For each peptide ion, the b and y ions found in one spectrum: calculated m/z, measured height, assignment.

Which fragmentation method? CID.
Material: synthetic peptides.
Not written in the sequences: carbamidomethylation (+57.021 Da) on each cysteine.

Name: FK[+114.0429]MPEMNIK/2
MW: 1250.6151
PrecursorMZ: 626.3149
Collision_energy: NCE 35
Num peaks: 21
253.144 18 y4^2
260.197 3 y2
309.657 1 b4^2
317.665 1 y5^2
366.191 8 y6^2
374.240 22 y3
390.214 32 b2
496.720 3 b7^2
505.280 10 y4
521.254 52 b3
552.781 11 y8^2
553.262 5 b8^2
618.307 16 b4
634.323 2 y5
731.376 83 y6
747.349 7 b5
862.416 100 y7
878.390 3 b6
992.433 4 b7
1104.554 2 y8
1105.517 6 b8

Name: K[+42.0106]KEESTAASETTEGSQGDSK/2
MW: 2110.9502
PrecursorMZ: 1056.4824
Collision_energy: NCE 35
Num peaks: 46
299.208 2 b2
406.193 9 y4
428.250 9 b3
534.252 6 y5
557.293 10 b4
602.788 2 b11^2
621.284 8 y6
644.325 8 b5
678.305 77 y7
684.300 1 y14^2
717.833 3 b13^2
734.824 3 y15^2
745.373 16 b6
746.344 4 b14^2
778.340 1 y16^2
789.860 7 b15^2
807.348 18 y8
816.410 35 b7
842.861 1 y17^2
882.400 4 b17^2
887.447 41 b8
907.382 3 y18^2
908.396 38 y9
939.914 60 b18^2
971.430 12 y19^2
974.479 40 b9
983.430 7 b19^2
1009.443 71 y10
1103.521 41 b10
1138.486 46 y11
1204.569 24 b11
1225.518 100 y12
1296.555 78 y13
1305.617 19 b12
1367.592 46 y14
1434.659 64 b13
1468.640 30 y15
1491.681 7 b14
1555.672 44 y16
1578.713 7 b15
1684.714 23 y17
1706.771 16 b16
1763.793 3 b17
1813.757 39 y18
1878.820 52 b18
1941.852 1 y19

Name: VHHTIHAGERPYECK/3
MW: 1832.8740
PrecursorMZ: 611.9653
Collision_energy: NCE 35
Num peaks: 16
237.135 16 b2
238.124 2 b4^2
307.143 6 y2
374.194 3 b3
519.737 2 y8^2
569.797 3 b10^2
588.325 2 b5
623.785 2 y10^2
680.327 4 y11^2
696.302 1 y5
730.851 19 y12^2
764.376 16 b13^2
799.381 100 y13^2
844.392 3 b14^2
853.443 5 b8
1038.467 1 y8

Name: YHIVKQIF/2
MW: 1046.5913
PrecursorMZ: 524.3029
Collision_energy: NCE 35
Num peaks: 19
166.086 14 y1
257.145 1 b4^2
279.170 7 y2
301.130 85 b2
321.192 2 b5^2
374.242 2 y6^2
385.221 4 b6^2
407.229 4 y3
414.214 42 b3
441.763 100 b7^2
442.771 34 y7^2
513.282 21 b4
535.324 10 y4
634.392 33 y5
641.377 6 b5
747.476 80 y6
769.436 11 b6
882.520 25 b7
884.535 1 y7

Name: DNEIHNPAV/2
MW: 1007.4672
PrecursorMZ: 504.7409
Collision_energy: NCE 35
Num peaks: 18
189.123 2 y2
230.077 3 b2
286.176 5 y3
359.120 4 b3
362.156 1 b6^2
390.206 1 y7^2
400.219 2 y4
410.683 6 b7^2
446.201 100 b8^2
447.227 29 y8^2
472.204 6 b4
537.278 4 y5
609.263 2 b5
650.362 4 y6
723.306 6 b6
779.405 4 y7
820.358 5 b7
891.396 19 b8

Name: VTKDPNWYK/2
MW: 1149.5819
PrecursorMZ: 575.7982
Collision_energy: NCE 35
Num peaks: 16
201.123 4 b2
310.176 6 y2
329.218 7 b3
444.245 55 b4
475.740 83 y7^2
496.255 3 y3
502.745 1 b8^2
526.264 56 y8^2
610.298 2 y4
655.341 2 b6
707.351 100 y5
822.378 49 y6
841.420 5 b7
950.473 25 y7
1004.484 11 b8
1051.521 3 y8

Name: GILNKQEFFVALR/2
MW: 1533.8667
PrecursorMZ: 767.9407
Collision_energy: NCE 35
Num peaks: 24
284.197 3 b3
288.203 3 y2
359.240 14 y3
398.240 3 b4
458.309 10 y4
526.335 4 b5
569.324 15 y9^2
605.377 18 y5
626.346 28 y10^2
654.393 15 b6
682.888 50 y11^2
739.430 4 y12^2
752.445 29 y6
783.436 6 b7
881.488 48 y7
930.504 5 b8
1009.547 100 y8
1077.573 5 b9
1137.641 21 y9
1176.641 11 b10
1247.678 3 b11
1251.684 15 y10
1360.762 7 b12
1364.769 3 y11

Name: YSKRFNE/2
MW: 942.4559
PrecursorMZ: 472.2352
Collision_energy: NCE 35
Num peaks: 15
148.060 5 y1
251.103 29 b2
262.103 14 y2
341.687 5 b5^2
347.188 68 y5^2
379.198 12 b3
390.704 100 y6^2
398.709 68 b6^2
409.172 14 y3
535.299 14 b4
565.273 46 y4
682.367 16 b5
693.368 66 y5
780.400 43 y6
796.410 11 b6

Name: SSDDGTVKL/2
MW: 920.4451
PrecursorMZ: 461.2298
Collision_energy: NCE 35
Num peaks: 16
132.102 6 y1
175.071 31 b2
260.197 52 y2
290.098 9 b3
359.265 14 y3
374.198 3 y7^2
395.682 28 b8^2
405.125 21 b4
417.714 5 y8^2
517.334 27 y5
563.194 8 b6
632.361 29 y6
662.263 70 b7
747.388 100 y7
790.358 74 b8
834.420 7 y8

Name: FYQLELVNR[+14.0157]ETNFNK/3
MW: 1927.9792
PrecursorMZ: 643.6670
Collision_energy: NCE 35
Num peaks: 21
311.139 11 b2
312.161 1 y5^2
439.198 12 b3
461.741 2 y7^2
518.762 10 y8^2
522.267 2 y4
552.282 6 b4
568.296 16 y9^2
589.322 11 b9^2
623.315 7 y5
624.838 18 y10^2
653.843 1 b10^2
681.324 4 b5
689.360 30 y11^2
745.902 56 y12^2
752.357 7 y6
794.408 4 b6
809.931 100 y13^2
834.923 2 b13^2
891.944 13 b14^2
893.477 4 b7

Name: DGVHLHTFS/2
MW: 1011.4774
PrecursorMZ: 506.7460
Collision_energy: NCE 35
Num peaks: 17
253.118 15 y2
272.124 3 b3
330.167 2 b6^2
354.166 5 y3
371.188 41 y6^2
380.690 38 b7^2
409.183 11 b4
420.722 5 y7^2
449.233 82 y8^2
454.225 100 b8^2
491.225 8 y4
522.267 7 b5
604.309 11 y5
659.326 30 b6
741.368 24 y6
760.374 36 b7
907.442 2 b8

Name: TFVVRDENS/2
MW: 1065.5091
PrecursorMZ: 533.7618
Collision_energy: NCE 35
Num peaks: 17
220.093 5 y2
249.123 61 b2
348.192 25 b3
349.135 6 y3
409.704 6 y7^2
424.219 2 b7^2
447.260 9 b4
464.162 7 y4
481.241 32 b8^2
483.238 3 y8^2
603.361 10 b5
620.263 22 y5
718.388 4 b6
719.332 52 y6
818.400 100 y7
847.431 15 b7
961.474 3 b8